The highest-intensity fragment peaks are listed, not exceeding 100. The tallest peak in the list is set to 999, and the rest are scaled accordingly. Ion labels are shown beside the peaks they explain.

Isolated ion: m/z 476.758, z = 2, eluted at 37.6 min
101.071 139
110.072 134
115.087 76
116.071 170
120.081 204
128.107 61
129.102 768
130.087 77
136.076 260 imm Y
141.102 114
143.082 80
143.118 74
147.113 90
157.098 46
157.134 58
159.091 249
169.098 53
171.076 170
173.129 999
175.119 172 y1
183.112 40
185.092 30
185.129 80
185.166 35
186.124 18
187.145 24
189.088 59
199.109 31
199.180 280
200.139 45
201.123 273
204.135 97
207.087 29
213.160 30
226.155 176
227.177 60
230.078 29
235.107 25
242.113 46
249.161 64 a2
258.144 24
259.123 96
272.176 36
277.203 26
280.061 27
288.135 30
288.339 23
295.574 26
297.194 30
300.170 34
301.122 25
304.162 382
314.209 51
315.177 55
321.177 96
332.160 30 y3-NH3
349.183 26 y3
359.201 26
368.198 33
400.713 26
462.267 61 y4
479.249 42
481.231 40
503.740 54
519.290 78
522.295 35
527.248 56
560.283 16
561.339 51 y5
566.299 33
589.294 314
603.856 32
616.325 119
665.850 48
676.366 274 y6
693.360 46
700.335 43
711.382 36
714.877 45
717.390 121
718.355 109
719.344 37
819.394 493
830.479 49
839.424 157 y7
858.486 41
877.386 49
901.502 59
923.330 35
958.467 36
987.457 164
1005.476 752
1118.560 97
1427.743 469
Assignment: IYDVLSSR
Match confidence: probable, 90%
Formula: C42H69N11O14
Matched intensity: 10%
Precursor neutral mass: 951.501 Da
Stretches of unproven order: none

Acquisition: The sample was sourced from Candida albicans. Recorded for this sample: strain: T0; genotype: wild type; material: cells; medium: YPD; time: exponential phase (OD 1.0-1.5). Enzyme: trypsin. What were the spectra measured on? Q Exactive.